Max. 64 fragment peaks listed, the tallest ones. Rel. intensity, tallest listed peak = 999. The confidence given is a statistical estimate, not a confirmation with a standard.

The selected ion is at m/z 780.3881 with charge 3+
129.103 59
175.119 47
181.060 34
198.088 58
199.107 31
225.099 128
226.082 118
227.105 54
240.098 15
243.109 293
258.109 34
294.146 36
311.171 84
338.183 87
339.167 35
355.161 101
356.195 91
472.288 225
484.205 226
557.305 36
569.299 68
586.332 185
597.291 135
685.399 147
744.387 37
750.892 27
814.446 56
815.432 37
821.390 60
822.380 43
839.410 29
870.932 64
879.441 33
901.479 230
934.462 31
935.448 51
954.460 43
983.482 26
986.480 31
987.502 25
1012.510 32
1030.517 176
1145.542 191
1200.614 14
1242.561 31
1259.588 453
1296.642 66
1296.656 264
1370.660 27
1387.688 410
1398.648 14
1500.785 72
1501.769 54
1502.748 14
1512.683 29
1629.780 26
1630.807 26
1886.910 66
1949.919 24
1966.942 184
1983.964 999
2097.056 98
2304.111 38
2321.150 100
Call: QNIPEQEIKNDESEVNPVTR
Match confidence: secure, 99%
Molecular formula: C97H159N29O38
Calculated mass: 2338.1401 Da
Error: +1.0 ppm
Bonds covered: 15 of 19
Protein's organism: Trichoplusia ni
Neutral mass: 2338.142 Da
Residues whose order the peaks leave open: Q1-N2, Q6-E7, P17-T19
Ion assignments:
175.119,y1
199.107,int PE-CO
225.099,b2-H2O
226.082,b2-NH3
227.105,int PE
240.098,int EQ-H2O
243.109,b2
258.109,int EQ
311.171,int VNP
338.183,b3-H2O
339.167,b3-NH3
355.161,int PEQ
356.195,b3
472.288,y4
484.205,int PEQE
569.299,y5-NH3
586.332,y5
597.291,int PEQEI
685.399,y6
750.892,y13++
814.446,y7
821.390,b7-H2O
870.932,y15-NH3++
879.441,y15++
901.479,y8
934.462,b8-H2O
935.448,b8-NH3
983.482,y17-H2O++
1012.510,y9-H2O
1030.517,y9
1145.542,y10
1242.561,y11-NH3
1259.588,y11
1370.660,y12-NH3
1387.688,y12
1500.785,y13
1886.910,y16
1966.942,y17-NH3
1983.964,y17
2097.056,y18

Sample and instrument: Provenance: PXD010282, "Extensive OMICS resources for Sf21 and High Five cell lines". Species listed for the study: Spodoptera frugiperda and Trichoplusia ni. Proteogenomic resource study building genome assemblies and gene predictions for the insect cell lines Sf21 (Spodoptera frugiperda) and High Five (Trichoplusia ni). Deep proteomes of each cell line were acquired to validate predicted genes; there is no experimental treatment. Sample conditions: strain: High Five; material: cells; extract: tryptic peptides, high pH reversed-phase prefractionated; method: MaxQuant Andromeda peak list, HCD FTMS. For digestion, trypsin was used. The software merged each recognised isotope cluster into one peak at charge 1.